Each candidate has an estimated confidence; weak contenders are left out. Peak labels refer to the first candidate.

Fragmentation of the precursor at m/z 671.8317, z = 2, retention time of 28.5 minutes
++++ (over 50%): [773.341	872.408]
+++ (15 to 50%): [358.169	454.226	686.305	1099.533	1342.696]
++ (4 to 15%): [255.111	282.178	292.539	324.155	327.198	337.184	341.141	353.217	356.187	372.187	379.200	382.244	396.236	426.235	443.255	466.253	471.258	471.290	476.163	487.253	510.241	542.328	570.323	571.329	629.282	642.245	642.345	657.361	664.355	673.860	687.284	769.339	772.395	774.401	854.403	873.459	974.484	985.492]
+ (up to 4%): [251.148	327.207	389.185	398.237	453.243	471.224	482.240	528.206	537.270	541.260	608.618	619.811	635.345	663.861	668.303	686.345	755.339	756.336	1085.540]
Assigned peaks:
  356.187 y3 +SHL
  471.224 y4 +D
  629.282 y6 +GT
  686.305 y7 +G
  773.341 y8 +S
  872.408 y9 +V
  985.492 y10 +I
  1099.533 y11 +N
  358.169 b4
  471.258 b5 +I
  570.323 b6 +V
  657.361 b7 +S
  251.148 y2-18
  668.303 y7-18
  755.339 y8-18
  854.403 y9-18
  541.260 y11-18^2
  619.811 y13-17^2
  341.141 b4-17
  453.243 b5-18
  454.226 b5-17
  542.328 a6
Top candidate: SGVNIVSGGTDSHL (99%)
Modifications: none
Chemical formula: C55H91N17O22
Calculated monoisotopic mass: 1341.6525 Da
Intensity explained: 64%
Bond coverage: 8 of 13
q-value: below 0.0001
Termini: one end was not made by the enzyme

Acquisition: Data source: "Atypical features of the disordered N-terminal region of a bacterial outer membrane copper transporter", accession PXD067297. Organism: Caulobacter vibrioides NA1000. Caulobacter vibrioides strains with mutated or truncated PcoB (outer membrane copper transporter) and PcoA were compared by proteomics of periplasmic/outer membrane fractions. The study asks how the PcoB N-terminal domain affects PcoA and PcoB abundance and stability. The sample: strain: NA1000; medium: PYE. enzyme=trypsin. MS instrument: timsTOF Pro.